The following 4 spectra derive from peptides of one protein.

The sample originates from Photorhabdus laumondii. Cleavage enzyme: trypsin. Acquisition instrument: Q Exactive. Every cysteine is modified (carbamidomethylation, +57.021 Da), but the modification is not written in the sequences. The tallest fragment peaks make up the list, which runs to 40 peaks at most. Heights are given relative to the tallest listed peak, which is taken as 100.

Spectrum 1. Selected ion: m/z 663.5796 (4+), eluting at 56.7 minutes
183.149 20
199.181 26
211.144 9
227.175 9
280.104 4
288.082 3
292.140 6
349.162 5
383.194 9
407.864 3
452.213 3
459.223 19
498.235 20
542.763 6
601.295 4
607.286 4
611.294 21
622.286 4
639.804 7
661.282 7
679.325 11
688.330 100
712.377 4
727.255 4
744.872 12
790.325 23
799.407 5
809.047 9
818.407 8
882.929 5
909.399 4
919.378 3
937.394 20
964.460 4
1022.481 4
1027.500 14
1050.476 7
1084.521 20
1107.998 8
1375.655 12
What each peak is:
712.38: y6
799.41: y7 +S
1027.50: y9 +PM
1084.52: y10 +G
542.76: y10 2+
611.29: y11 2+ +H
407.86: y11 3+
639.80: y12 2+ +G
1375.66: y13 +P
688.33: y13 2+
459.22: y13 3+
744.87: y14 2+ +I
818.41: y15 2+ +F
882.93: y16 2+ +E
964.46: y17 2+ +Y
1108.00: y20 2+ +GDD
809.05: y22 3+ +PL
227.18: b2 +LL
679.33: y13-H2O 2+
199.18: a2
183.15: LP-CO internal
211.14: LP internal
288.08: GDD internal
292.14: PGH internal
349.16: PGHG internal
383.19: PLGD internal
661.28: PLGDDY internal
Proposed peptide: LLPLGDDYEFIPGHGPMSTLGHER 0.99

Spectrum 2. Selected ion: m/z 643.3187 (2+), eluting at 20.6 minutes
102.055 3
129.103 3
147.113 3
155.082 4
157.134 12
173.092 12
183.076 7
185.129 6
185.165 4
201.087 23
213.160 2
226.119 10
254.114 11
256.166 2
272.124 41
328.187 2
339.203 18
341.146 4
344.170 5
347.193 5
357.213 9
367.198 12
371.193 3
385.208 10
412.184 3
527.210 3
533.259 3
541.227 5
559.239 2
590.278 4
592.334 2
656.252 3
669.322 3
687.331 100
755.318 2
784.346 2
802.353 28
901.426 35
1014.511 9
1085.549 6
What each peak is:
147.11: y1 +K
347.19: y3 +AE
533.26: y5 +GE
590.28: y6 +G
687.33: y7 +P
344.17: y7 2+
802.35: y8 +D
901.43: y9 +V
1014.51: y10 +I
1085.55: y11 +A
201.09: b2 +EA
272.12: b3 +A
385.21: b4 +I
129.10: y1-H2O
669.32: y7-H2O
784.35: y8-H2O
183.08: b2-H2O
254.11: b3-H2O
367.20: b4-H2O
102.06: a1
173.09: a2
357.21: a4
155.08: PG internal
157.13: AI-CO internal
185.13: AI internal
185.17: IV-CO internal
213.16: IV internal
256.17: AAI internal
328.19: IVD internal
341.15: PGGE internal
412.18: PGGEA internal
541.23: PGGEAE internal
Proposed peptide: EAAIVDPGGEAEK 0.99

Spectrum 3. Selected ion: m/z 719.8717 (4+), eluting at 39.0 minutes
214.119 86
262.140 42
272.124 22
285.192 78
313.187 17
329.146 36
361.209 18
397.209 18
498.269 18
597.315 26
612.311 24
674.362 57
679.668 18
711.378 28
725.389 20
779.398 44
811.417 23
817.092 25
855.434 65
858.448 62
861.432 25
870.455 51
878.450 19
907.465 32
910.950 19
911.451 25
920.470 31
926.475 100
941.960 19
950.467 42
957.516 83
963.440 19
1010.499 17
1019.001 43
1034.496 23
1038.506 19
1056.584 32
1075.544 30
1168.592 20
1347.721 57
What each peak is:
262.14: y2 +DK
361.21: y3 +V
498.27: y4 +H
612.31: y5 +N
711.38: y6 +V
858.45: y7 +F
957.52: y8 +V
1056.58: y9 +V
1347.72: y12 +PGH
674.36: y12 2+
870.46: y16 2+
950.47: y17 2+ +C
1019.00: y18 2+ +H
679.67: y18 3+
1075.54: y19 2+ +L
1168.59: y21 2+ +SV
779.40: y21 3+
817.09: y22 3+ +L
855.43: y23 3+ +D
907.47: y25 3+ +GV
926.48: y26 3+ +G
214.12: b3 +VGG
313.19: b4 +V
910.95: b18 2+
941.96: y17-NH3 2+
285.19: a4
272.12: GVD internal
329.15: GGVD internal
911.45: b18 2+ isotope
Proposed peptide: VGGVDLSVLHCPGHTPGHVVFVNHVDK 0.99

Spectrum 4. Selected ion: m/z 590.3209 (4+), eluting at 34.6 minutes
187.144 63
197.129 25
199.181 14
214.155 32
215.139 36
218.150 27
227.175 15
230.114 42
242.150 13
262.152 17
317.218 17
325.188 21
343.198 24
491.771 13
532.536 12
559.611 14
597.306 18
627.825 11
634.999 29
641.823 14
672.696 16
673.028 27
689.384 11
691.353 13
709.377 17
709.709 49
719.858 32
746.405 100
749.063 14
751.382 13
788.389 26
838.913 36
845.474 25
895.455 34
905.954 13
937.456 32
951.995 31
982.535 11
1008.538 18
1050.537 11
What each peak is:
218.15: y2 +AK
317.22: y3 +V
689.38: y7
746.41: y8 +G
845.47: y9 +V
982.54: y10 +H
491.77: y10 2+
691.35: y13 2+ +HFD
719.86: y14 2+ +G
788.39: y15 2+ +H
838.91: y16 2+ +T
559.61: y16 3+
895.46: y17 2+ +L
597.31: y17 3+
952.00: y18 2+ +L
635.00: y18 3+
1008.54: y19 2+ +I
672.70: y19 3+
749.06: y21 3+ +TQ
215.14: b2 +LT
343.20: b3 +Q
197.13: b2-H2O
325.19: b3-H2O
187.14: a2
199.18: IL-CO internal
214.16: QI-CO internal
227.18: IL internal
230.11: TQ internal
242.15: QI internal
673.03: y19 3+ isotope
Proposed peptide: LTQILLTHGHFDHVGATAEVAK 0.99

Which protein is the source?
MBL fold metallo-hydrolase (GPY51_00355, A0A6L9JKT5).

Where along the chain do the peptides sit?
EAAIVDPGGEAEK (25-37), LTQILLTHGHFDHVGATAEVAK (49-70), VGGVDLSVLHCPGHTPGHVVFVNHVDK (119-145), LLPLGDDYEFIPGHGPMSTLGHER (179-202).

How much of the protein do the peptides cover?
They cover 40% of the protein, 86 of its 215 residues.